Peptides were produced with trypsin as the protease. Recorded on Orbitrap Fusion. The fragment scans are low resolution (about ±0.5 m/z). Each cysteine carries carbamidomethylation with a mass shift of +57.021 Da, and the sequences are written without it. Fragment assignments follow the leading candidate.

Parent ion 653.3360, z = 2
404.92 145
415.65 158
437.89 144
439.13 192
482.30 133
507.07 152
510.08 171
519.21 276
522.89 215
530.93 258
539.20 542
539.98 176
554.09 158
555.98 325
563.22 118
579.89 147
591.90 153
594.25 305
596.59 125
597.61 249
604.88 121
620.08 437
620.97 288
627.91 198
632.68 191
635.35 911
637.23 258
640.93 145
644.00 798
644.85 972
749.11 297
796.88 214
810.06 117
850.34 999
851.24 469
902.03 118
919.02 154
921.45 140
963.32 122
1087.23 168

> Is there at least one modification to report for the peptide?
No modification to report.

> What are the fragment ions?
519.21 [y4]; 620.08 [y5]; 749.11 [y6]; 850.34 [y7]; 963.32 [y8]; 482.30 [y8++]; 596.59 [y10++]; 439.13 [b4-NH3]; 539.20 [y9++ or b5-H2O]; 644.00 [precursor-H2O++]; 851.24 [y7 M+1]

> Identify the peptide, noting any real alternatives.
#1 LDNLTETDTKR (confidence 99%)

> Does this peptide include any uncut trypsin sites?
1 skipped, after K10.

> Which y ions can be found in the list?
y4, y5, y6, y7, y8 and y10.